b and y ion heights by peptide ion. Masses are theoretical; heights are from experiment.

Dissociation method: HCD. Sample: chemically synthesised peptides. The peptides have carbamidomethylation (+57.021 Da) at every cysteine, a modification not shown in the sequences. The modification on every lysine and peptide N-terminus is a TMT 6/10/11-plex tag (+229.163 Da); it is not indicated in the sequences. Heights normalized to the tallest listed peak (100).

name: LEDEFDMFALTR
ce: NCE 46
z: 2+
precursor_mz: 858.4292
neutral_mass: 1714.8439
mz: [175.119, 276.167, 343.254, 389.251, 460.288, 472.297, 587.324, 607.356, 716.366, 738.397, 853.424, 863.435, 978.462, 1000.492, 1109.502, 1129.535, 1244.562, 1256.571, 1373.604]
int: [79, 17, 35, 9, 11, 28, 70, 8, 51, 47, 3, 11, 100, 5, 13, 7, 2, 2, 1]
annotation: ["y1", "y2", "b1", "y3", "y4", "b2", "b3", "y5", "b4", "y6", "y7", "b5", "b6", "y8", "b7", "y9", "y10", "b8", "y11"]

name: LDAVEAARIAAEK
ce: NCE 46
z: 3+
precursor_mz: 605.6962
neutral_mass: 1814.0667
mz: [253.163, 324.200, 343.254, 376.276, 458.281, 458.793, 494.311, 505.318, 528.306, 529.318, 529.830, 576.355, 584.848, 594.351, 620.367, 628.387, 643.885, 647.393, 655.885, 679.404, 720.406, 736.917, 757.429, 760.477, 828.466, 899.504, 1055.605, 1058.652, 1187.695]
int: [3, 6, 34, 69, 100, 4, 3, 29, 16, 72, 22, 39, 1, 3, 2, 51, 2, 48, 2, 21, 4, 6, 54, 20, 24, 14, 1, 2, 1]
annotation: ["y2^2", "y4^2", "b1", "y1", "b2", "y6^2", "y7^2", "y2", "b8^2", "b3", "y8^2", "y3", "b9^2", "y9^2", "b10^2", "b4", "y10^2", "y4", "b11^2", "y11^2", "b12^2", "y12^2", "b5", "y5", "b6", "b7", "b8", "y8", "y9"]

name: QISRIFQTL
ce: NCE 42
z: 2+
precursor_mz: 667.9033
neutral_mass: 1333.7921
mz: [132.102, 233.150, 357.727, 358.229, 361.208, 414.269, 471.313, 487.803, 551.832, 558.345, 602.356, 714.446, 777.462, 864.494, 974.598, 977.578]
int: [23, 21, 61, 100, 3, 7, 67, 11, 27, 27, 13, 4, 6, 27, 9, 26]
annotation: ["y1", "y2", "b4^2", "b1", "y3", "b5^2", "b2", "b6^2", "b7^2", "b3", "b8^2", "b4", "y6", "y7", "b6", "y8"]

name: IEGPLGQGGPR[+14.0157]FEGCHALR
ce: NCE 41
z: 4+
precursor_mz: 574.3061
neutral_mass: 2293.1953
mz: [175.119, 248.653, 288.203, 328.668, 343.254, 359.240, 472.297, 496.299, 529.318, 626.371, 628.819, 656.330, 657.330, 685.841, 713.351, 739.455, 749.870, 778.381, 791.433, 796.477, 819.944, 834.923, 842.394, 899.959, 989.462]
int: [18, 6, 5, 1, 11, 14, 18, 6, 100, 2, 2, 1, 3, 12, 5, 4, 4, 17, 2, 3, 1, 4, 2, 1, 2]
annotation: ["y1", "y4^2", "y2", "y5^2", "b1", "y3", "b2", "y4", "b3", "b4", "y10^2", "y5", "y11^2", "y12^2", "y6", "b5", "y13^2", "y14^2", "b13^2", "b6", "b14^2", "y15^2", "y7", "b15^2", "y8"]

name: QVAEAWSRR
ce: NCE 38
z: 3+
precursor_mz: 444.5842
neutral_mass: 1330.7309
mz: [166.114, 175.119, 209.630, 302.669, 331.220, 338.188, 358.229, 402.709, 418.252, 438.228, 457.297, 487.762, 528.334, 579.317, 604.331, 657.377, 675.369, 728.414, 804.411, 875.448, 914.493, 974.517, 1001.525]
int: [3, 75, 5, 13, 3, 100, 89, 5, 15, 9, 90, 18, 59, 13, 8, 59, 6, 21, 2, 3, 3, 3, 1]
annotation: ["y2^2", "y1", "y3^2", "y4^2", "y2", "y5^2", "b1", "y6^2", "y3", "y7^2", "b2", "y8^2", "b3", "b8^2", "y4", "b4", "y5", "b5", "y6", "y7", "b6", "y8", "b7"]

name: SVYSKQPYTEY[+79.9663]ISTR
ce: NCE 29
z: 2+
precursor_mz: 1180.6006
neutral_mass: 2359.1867
mz: [175.119, 276.167, 317.202, 363.199, 416.271, 476.283, 579.334, 666.366, 719.312, 821.448, 847.921, 891.437, 942.963, 949.403, 972.969, 999.505, 1022.503, 1023.624, 1093.545, 1112.466, 1151.682, 1209.519, 1337.577, 1411.799, 1641.889, 1781.867]
int: [32, 14, 17, 27, 33, 12, 31, 15, 36, 5, 7, 16, 5, 22, 18, 7, 20, 43, 9, 4, 100, 84, 5, 8, 6, 3]
annotation: ["y1", "y2", "b1", "y3", "b2", "y4", "b3", "b4", "y5", "b10^2", "y11^2", "y12^2", "b11^2", "y7", "y13^2", "b12^2", "y14^2", "b5", "b14^2", "y8", "b6", "y9", "y10", "b8", "b10", "y12"]

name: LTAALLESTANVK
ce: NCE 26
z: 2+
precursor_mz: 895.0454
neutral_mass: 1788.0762
mz: [343.254, 376.276, 444.302, 475.344, 515.339, 586.376, 589.387, 660.424, 699.460, 761.472, 812.544, 848.504, 941.587, 977.547, 1028.619, 1090.631, 1129.667, 1200.704, 1203.715, 1274.752, 1314.747, 1345.789, 1413.815, 1446.837]
int: [63, 100, 32, 25, 46, 71, 39, 33, 84, 31, 73, 86, 77, 82, 28, 70, 13, 14, 40, 31, 19, 24, 48, 41]
annotation: ["b1", "y1", "b2", "y2", "b3", "b4", "y3", "y4", "b5", "y5", "b6", "y6", "b7", "y7", "b8", "y8", "b9", "b10", "y9", "y10", "b11", "y11", "b12", "y12"]

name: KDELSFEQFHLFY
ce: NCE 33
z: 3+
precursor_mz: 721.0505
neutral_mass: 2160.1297
mz: [182.081, 329.150, 351.731, 416.252, 472.794, 516.310, 579.293, 589.845, 654.366, 702.455, 718.395, 791.930, 860.459, 1307.725]
int: [2, 4, 11, 4, 3, 7, 2, 9, 29, 1, 100, 94, 7, 2]
annotation: ["y1", "y2", "b2^2", "b3^2", "b4^2", "b5^2", "y4", "b6^2", "b7^2", "b2", "b8^2", "b9^2", "b10^2", "b7"]

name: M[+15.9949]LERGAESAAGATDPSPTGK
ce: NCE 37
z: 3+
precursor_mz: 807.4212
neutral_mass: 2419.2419
mz: [316.202, 359.718, 376.276, 377.206, 408.245, 433.297, 465.758, 516.771, 534.345, 560.287, 595.805, 619.332, 631.398, 659.835, 695.353, 718.430, 745.877, 803.391, 815.482, 895.433, 930.509, 1022.529, 1031.557, 1159.616, 1389.699, 1605.774]
int: [39, 4, 13, 2, 7, 27, 2, 3, 24, 2, 4, 2, 74, 11, 6, 25, 2, 28, 100, 2, 7, 2, 6, 2, 2, 3]
annotation: ["y4^2", "y5^2", "y1", "b1", "y6^2", "y2", "y7^2", "b7^2", "y3", "b8^2", "b9^2", "b3", "y4", "b11^2", "b12^2", "y5", "b13^2", "b14^2", "y6", "b16^2", "y7", "y19^2", "y8", "y10", "b12", "b14"]

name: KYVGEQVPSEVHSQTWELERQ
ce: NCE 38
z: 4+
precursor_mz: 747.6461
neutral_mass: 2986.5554
mz: [147.076, 294.218, 303.178, 375.749, 425.284, 432.220, 453.794, 518.316, 545.304, 582.345, 587.428, 604.673, 631.879, 633.684, 657.315, 674.347, 676.370, 680.405, 723.922, 788.443, 837.977, 849.560, 860.426, 863.413, 961.474, 1035.624, 1089.532, 1163.682, 1176.564, 1262.751, 1313.623]
int: [15, 7, 10, 7, 9, 4, 8, 22, 14, 100, 7, 6, 92, 6, 9, 11, 4, 3, 14, 35, 14, 2, 14, 3, 18, 5, 14, 12, 31, 9, 8]
annotation: ["y1", "b1^2", "y2", "b2^2", "b3^2", "y3", "b4^2", "b5^2", "y4", "b6^2", "b1", "b12^3", "b7^2", "b13^3", "y10^2", "y5", "b14^3", "b8^2", "b9^2", "b10^2", "b11^2", "b3", "y6", "y14^2", "y7", "b5", "y8", "b6", "y9", "b7", "y10"]